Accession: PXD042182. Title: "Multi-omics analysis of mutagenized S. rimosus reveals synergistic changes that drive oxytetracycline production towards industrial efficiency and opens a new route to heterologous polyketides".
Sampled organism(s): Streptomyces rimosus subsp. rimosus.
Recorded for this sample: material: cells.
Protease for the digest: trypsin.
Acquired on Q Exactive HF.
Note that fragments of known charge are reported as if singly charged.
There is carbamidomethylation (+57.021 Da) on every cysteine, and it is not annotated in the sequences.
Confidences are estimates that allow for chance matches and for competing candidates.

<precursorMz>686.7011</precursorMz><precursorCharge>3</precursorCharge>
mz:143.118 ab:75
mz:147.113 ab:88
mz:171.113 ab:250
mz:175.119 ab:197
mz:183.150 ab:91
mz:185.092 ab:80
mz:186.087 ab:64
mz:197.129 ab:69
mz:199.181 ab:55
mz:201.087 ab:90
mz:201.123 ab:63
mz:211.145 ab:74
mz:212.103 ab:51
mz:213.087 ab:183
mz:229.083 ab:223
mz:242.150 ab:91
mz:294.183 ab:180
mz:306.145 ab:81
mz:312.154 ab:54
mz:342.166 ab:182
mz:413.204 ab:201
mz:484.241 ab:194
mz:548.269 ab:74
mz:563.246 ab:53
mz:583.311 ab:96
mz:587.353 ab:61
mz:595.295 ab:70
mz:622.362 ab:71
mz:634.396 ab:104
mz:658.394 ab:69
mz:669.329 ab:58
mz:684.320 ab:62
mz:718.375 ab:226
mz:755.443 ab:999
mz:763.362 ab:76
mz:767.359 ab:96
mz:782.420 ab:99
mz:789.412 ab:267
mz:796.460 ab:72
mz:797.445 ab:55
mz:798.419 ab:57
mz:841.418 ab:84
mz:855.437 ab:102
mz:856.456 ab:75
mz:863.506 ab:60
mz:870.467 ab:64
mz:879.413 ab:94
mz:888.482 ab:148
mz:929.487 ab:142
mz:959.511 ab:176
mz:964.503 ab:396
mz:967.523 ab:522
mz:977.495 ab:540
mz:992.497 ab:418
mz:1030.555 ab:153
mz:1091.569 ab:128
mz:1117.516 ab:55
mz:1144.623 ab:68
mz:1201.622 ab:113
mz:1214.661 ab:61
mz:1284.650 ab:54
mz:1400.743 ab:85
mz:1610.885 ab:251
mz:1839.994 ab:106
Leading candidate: IGYDHVLGHVPDPAAELVR 0.90
Modifications: none | Formula: C93H144N26O27 | Calculated mass: 2057.0694 Da | Error: +5.8 ppm | Intensity explained: 39% | Backbone bonds with an ion: 10 of 18 | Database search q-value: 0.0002 | Protein match: Beta-lactamase hydrolase-like protein (blh, A0ABY3Z540) | Stretches of unproven order: I1-G2, Y3-L7, A15-V18
Peak identities: a2 at 143.12, b2 at 171.11, y1 at 175.12, y5(2+) at 294.18, internal VPD at 312.15, y5 at 587.35, y6 at 658.39, y7 at 755.44, b7 at 798.42, b8 at 855.44, y8 at 870.47, a9 at 964.50, y9 at 967.52, b9 at 992.50, b10 at 1091.57